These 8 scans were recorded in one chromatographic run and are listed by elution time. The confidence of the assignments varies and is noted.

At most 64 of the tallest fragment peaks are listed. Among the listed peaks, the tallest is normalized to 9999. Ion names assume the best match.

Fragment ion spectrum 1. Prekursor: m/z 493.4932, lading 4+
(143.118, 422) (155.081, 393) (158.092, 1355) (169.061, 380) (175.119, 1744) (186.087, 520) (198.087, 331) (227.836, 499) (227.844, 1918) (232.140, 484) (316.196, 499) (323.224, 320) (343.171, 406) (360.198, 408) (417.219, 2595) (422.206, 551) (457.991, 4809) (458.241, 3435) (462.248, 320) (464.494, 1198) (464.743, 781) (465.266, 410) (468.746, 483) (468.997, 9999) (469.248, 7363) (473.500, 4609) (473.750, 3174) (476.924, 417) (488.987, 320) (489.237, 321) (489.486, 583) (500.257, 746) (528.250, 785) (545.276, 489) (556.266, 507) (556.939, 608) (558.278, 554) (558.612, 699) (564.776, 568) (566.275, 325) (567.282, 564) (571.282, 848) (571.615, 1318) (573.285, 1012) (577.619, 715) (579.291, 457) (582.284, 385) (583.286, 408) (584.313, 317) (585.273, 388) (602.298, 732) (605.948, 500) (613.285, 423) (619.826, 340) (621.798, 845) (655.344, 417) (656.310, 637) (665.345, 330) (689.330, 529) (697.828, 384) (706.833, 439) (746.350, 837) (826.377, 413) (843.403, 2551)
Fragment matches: 175.119 -> y1, 232.140 -> y2, 360.198 -> y3, 417.219 -> y4, 545.276 -> y5, 602.298 -> y6, 689.330 -> y7, 746.350 -> y8, 500.257 -> y10(2+), 621.798 -> y12(2+), 843.403 -> b4, 422.206 -> b4(2+), 564.776 -> b6(2+), 158.092 -> y1-17, 343.171 -> y3-17, 528.250 -> y5-17, 585.273 -> y6-17, 613.285 -> y12-17(2+), 656.310 -> y13-98(2+), 706.833 -> y14-98(2+), 316.196 -> b3-98(2+), 826.377 -> b4-17, 556.266 -> b6-17(2+), 468.997 -> parent-98(4+), 488.987 -> parent-18(4+), 489.237 -> parent-17(4+), 155.081 -> int. PG, 186.087 -> int. GQ, 469.248 -> parent-98(4+)+i, 489.486 -> parent-17(4+)+i
ID: [TMTpro]-RTS[Phospho]NERPGSGQGQGR
Certainty: strong, 85%
Also possible: [TMTpro]-RT[Phospho]SNERPGSGQGQGR (very weak, 15%)
Same sequence; the site is what is uncertain.

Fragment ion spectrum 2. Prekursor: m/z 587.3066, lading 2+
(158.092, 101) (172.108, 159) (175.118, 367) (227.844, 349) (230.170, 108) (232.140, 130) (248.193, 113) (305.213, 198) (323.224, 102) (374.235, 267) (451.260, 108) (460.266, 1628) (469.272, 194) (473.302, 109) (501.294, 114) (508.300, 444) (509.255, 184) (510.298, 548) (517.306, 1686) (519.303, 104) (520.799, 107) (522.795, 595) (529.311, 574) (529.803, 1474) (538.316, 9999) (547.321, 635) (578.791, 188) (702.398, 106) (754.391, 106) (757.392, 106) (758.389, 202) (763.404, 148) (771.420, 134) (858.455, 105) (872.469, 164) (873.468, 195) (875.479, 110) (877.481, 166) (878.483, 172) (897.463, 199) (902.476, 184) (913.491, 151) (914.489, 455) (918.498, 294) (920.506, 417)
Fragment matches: 175.118 -> y1, 232.140 -> y2, 702.398 -> y6, 158.092 -> y1-17, 473.302 -> b2-98, 451.260 -> b6-98(2+), 538.316 -> parent-98(2+), 578.791 -> parent-17(2+), 305.213 -> tag ion
ID: [TMTpro]-S[Phospho]VTRNGR
Certainty: very strong, 98%
Also possible: nothing close

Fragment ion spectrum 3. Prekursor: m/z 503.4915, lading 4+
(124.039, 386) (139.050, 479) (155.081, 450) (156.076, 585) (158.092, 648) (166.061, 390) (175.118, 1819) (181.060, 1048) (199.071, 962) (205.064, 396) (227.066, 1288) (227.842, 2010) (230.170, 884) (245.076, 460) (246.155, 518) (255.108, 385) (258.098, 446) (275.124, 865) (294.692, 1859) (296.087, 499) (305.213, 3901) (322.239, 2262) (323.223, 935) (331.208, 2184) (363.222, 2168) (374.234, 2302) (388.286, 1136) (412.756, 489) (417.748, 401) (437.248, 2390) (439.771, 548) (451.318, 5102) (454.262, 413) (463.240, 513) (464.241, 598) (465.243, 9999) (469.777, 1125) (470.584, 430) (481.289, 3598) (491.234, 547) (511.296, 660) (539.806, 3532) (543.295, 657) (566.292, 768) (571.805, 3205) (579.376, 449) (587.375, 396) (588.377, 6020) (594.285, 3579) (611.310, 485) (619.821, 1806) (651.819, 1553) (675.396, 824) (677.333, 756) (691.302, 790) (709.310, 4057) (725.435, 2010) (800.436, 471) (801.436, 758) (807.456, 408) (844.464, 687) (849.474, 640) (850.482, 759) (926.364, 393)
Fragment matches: 451.318 -> y1, 588.377 -> y2, 294.692 -> y2(2+), 725.435 -> y3, 363.222 -> y3(2+), 412.756 -> y4(2+), 469.777 -> y5(2+), 543.295 -> y6(2+), 571.805 -> y7(2+), 651.819 -> y8(2+), 465.243 -> b1, 594.285 -> b2, 709.310 -> b3, 926.364 -> b5, 511.296 -> y6-64(2+), 539.806 -> y7-64(2+), 619.821 -> y8-64(2+), 691.302 -> b3-18, 437.248 -> a1, 566.292 -> a2, 205.064 -> int. GM[Oxidation], 227.066 -> int. ED-18, 245.076 -> int. ED, 275.124 -> int. HH, 305.213 -> tag ion
ID: [TMTpro]-C[Carbamidomethyl]EDC[Carbamidomethyl]GM[Oxidation]NVHHK[TMTpro]
Certainty: very strong, 99%
Also possible: nothing close

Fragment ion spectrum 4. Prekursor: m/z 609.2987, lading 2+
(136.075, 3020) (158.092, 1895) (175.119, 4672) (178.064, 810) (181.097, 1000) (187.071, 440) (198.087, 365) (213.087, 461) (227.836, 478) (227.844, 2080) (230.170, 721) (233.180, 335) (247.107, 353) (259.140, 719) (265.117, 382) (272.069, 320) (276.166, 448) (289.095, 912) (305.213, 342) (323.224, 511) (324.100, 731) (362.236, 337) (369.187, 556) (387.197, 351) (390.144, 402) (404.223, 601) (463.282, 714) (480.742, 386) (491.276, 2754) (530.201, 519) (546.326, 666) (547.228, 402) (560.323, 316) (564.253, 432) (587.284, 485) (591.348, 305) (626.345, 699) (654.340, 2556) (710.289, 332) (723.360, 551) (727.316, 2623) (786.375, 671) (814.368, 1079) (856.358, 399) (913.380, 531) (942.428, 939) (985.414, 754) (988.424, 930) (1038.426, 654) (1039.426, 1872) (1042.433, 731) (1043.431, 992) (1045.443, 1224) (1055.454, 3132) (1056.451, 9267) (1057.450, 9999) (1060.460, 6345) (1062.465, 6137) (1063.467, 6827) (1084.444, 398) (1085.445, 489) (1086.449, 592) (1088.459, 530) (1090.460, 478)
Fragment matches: 175.119 -> y1, 276.166 -> y2, 404.223 -> y3, 564.253 -> y4, 727.316 -> y5, 856.358 -> y6, 362.236 -> b1, 491.276 -> b2, 654.340 -> b3, 814.368 -> b4, 942.428 -> b5, 158.092 -> y1-17, 259.140 -> y2-17, 387.197 -> y3-17, 547.228 -> y4-17, 710.289 -> y5-17, 463.282 -> a2, 626.345 -> a3, 786.375 -> a4, 390.144 -> int. C[Carbamidomethyl]QT, 136.075 -> immonium Y, 305.213 -> tag ion
ID: [TMTpro]-GEYC[Carbamidomethyl]QTR
Certainty: very strong, 99%
Also possible: nothing close

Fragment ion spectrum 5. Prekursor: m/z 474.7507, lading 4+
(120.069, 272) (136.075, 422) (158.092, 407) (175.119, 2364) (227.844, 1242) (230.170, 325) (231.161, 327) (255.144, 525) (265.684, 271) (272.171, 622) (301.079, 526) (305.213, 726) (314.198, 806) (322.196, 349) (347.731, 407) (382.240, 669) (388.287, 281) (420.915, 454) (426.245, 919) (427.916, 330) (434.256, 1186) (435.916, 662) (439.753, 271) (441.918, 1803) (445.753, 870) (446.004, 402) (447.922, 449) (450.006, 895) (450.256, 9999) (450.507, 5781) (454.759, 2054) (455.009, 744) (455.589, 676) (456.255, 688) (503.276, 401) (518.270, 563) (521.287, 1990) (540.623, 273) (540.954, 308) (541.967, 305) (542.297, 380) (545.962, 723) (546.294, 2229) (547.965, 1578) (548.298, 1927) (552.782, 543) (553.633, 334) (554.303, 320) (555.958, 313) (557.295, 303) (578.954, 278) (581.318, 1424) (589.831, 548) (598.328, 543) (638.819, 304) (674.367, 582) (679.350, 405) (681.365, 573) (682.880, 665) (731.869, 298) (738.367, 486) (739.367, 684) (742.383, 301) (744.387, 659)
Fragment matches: 175.119 -> y1, 347.731 -> y3(2+), 638.819 -> y8(2+), 731.869 -> y10(2+), 434.256 -> b1, 521.287 -> b2, 518.270 -> b7(2+), 158.092 -> y1-17, 382.240 -> y4-98(2+), 439.753 -> y5-98(2+), 589.831 -> y8-98(2+), 679.350 -> y9-18(2+), 682.880 -> y10-98(2+), 503.276 -> b2-18, 552.782 -> b8-98(2+), 450.256 -> parent-98(4+), 305.213 -> tag ion, 450.507 -> parent-98(4+)+i
ID: [TMTpro]-ESVGSRDS[Phospho]SK[TMTpro]R
Certainty: strong, 90%
Also possible: [TMTpro]-ESVGSRDSS[Phospho]K[TMTpro]R (very weak, 5%)
Same sequence; the site is what is uncertain.

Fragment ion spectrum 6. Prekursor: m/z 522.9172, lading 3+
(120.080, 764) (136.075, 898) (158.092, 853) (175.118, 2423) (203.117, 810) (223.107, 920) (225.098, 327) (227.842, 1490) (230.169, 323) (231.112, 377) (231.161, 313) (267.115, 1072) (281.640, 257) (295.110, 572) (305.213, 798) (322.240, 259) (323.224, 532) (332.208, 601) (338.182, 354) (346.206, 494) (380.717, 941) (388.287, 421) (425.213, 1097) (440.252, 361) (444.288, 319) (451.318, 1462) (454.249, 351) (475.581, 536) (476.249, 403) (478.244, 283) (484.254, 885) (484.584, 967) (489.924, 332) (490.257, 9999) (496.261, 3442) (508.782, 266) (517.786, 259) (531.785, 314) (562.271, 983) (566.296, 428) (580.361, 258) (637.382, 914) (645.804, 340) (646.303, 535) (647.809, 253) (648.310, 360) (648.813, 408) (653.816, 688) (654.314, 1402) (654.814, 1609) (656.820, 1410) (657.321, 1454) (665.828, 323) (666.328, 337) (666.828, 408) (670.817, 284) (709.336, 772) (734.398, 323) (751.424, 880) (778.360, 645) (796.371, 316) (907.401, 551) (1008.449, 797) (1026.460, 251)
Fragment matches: 175.118 -> y1, 338.182 -> y2, 425.213 -> y3, 562.271 -> y4, 281.640 -> y4(2+), 709.336 -> y5, 231.161 -> b1(2+), 346.206 -> b3(2+), 158.092 -> y1-17, 778.360 -> y6-98, 907.401 -> y7-98, 1008.449 -> y8-98, 380.717 -> b4-98(2+), 454.249 -> b5-98(2+), 566.296 -> b7-98(2+), 490.257 -> parent-98(3+), 225.098 -> int. HS, 120.080 -> immonium F, 136.075 -> immonium Y, 305.213 -> tag ion
ID: [TMTpro]-RTES[Phospho]FHSYR
Certainty: strong, 95%
Also possible: nothing close

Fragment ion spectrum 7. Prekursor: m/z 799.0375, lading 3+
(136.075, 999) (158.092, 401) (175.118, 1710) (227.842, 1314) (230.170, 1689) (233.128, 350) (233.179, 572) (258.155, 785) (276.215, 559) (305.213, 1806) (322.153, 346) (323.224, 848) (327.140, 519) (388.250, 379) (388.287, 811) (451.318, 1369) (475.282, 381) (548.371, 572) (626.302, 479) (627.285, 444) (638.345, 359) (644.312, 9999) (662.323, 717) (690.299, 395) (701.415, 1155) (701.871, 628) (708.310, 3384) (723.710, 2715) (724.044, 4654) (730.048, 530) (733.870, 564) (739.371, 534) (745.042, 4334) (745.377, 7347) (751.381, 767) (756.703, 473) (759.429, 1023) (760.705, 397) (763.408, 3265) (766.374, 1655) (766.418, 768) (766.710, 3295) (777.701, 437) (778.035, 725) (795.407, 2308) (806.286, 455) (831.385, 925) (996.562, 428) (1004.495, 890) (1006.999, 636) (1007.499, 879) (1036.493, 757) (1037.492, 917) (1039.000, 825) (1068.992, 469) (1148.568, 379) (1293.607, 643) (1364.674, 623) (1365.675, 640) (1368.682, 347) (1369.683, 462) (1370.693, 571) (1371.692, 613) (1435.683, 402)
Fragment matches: 175.118 -> y1, 322.153 -> y2, 806.286 -> y6, 831.385 -> b4, 795.407 -> b8(2+), 158.092 -> y1-17, 258.155 -> y2-64, 708.310 -> y6-98, 1369.683 -> y9-98, 733.870 -> y10-98(2+), 475.282 -> b2-64, 638.345 -> b3-64, 766.374 -> parent-98(3+), 777.701 -> parent-64(3+), 136.075 -> immonium Y, 305.213 -> tag ion, 766.710 -> parent-98(3+)+i, 778.035 -> parent-64(3+)+i, 1370.693 -> y9-98+i, 1371.692 -> y9-98+2i
ID: [TMTpro]-M[Oxidation]SYEPNK[TMTpro]DPYGS[Phospho]M[Oxidation]R
Certainty: strong, 90%
Also possible: nothing close

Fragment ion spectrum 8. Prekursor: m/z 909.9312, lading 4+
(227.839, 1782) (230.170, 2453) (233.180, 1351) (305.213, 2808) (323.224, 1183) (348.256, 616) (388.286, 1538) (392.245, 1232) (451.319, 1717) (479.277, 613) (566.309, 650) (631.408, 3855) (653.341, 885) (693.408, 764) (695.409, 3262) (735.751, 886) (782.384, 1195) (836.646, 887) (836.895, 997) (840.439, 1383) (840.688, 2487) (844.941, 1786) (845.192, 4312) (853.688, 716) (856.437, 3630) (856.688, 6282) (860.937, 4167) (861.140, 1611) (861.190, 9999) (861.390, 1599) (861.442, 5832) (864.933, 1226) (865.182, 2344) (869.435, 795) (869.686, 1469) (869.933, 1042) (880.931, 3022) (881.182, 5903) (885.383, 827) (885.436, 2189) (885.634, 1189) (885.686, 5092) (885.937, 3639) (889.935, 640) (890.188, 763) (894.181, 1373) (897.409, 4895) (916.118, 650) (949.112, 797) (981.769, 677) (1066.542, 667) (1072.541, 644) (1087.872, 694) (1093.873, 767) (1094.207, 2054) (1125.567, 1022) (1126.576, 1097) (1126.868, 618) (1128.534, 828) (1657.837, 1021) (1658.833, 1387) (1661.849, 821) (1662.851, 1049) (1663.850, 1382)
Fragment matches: 451.319 -> y1, 695.409 -> y3, 392.245 -> b1, 479.277 -> b2, 566.309 -> b3, 653.341 -> b4, 782.384 -> b5, 897.409 -> b6, 631.408 -> y3-64, 885.436 -> parent-98(4+), 305.213 -> tag ion, 885.686 -> parent-98(4+)+i, 885.937 -> parent-98(4+)+2i
ID: [TMTpro]-SSSSEDSS[Phospho]S[Phospho]DEEEEQK[TMTpro]K[TMTpro]PM[Oxidation]K[TMTpro]
Certainty: weak, 40%
Also possible: [TMTpro]-SSSSEDS[Phospho]SS[Phospho]DEEEEQK[TMTpro]K[TMTpro]PM[Oxidation]K[TMTpro] (very weak, 25%); [TMTpro]-SSSSEDS[Phospho]S[Phospho]SDEEEEQK[TMTpro]K[TMTpro]PM[Oxidation]K[TMTpro] (very weak, 25%)
Same sequence; the site is what is uncertain.

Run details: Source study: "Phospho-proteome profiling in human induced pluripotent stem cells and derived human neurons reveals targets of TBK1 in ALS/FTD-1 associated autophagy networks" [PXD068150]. Sample origin: Homo sapiens. Sample conditions: method: TMTpro 18-plex, Orbitrap HCD MS2. Cleaved with trypsin. Method used for fragmentation: HCD.